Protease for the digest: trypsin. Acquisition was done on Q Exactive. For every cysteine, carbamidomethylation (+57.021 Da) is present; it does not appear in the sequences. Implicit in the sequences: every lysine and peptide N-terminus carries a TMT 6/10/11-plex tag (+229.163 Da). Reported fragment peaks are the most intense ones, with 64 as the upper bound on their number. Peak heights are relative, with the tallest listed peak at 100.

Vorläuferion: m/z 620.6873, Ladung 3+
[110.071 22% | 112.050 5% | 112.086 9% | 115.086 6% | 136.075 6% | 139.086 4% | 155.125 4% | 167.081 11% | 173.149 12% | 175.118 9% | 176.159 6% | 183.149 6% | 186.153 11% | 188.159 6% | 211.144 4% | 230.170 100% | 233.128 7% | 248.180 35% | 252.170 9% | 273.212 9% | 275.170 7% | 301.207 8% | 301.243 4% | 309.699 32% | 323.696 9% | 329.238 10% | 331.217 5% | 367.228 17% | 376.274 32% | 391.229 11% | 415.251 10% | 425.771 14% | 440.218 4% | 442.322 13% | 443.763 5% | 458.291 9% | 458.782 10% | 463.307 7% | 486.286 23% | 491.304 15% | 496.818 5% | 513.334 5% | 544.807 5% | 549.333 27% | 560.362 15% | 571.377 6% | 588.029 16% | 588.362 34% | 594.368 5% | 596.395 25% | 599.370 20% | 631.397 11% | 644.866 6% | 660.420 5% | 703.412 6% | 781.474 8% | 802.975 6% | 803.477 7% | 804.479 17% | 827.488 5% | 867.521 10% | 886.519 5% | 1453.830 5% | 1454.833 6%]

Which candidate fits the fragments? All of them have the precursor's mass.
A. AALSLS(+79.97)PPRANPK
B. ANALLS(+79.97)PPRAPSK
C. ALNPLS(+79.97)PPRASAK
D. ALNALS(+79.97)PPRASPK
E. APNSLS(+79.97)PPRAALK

Option B, ANALLS(+79.97)PPRAPSK. Matching b and y ions: 2 for A, 9 for B, 2 for C, 6 for D and 2 for E.

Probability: 0.99
Peak annotations: 112.086 Imm-R-NH3, 230.170 cleaved tag, 273.212 a1, 301.207 b1, 376.274 y1, 415.251 b2, 458.291 a3, 463.307 y2, 486.286 b3, 491.304 y7^2, 560.362 y3, 571.377 a4, 588.029 parent-H3PO4^3, 599.370 b4, 631.397 y4, 781.474 b6-H3PO4, 867.521 y6-NH3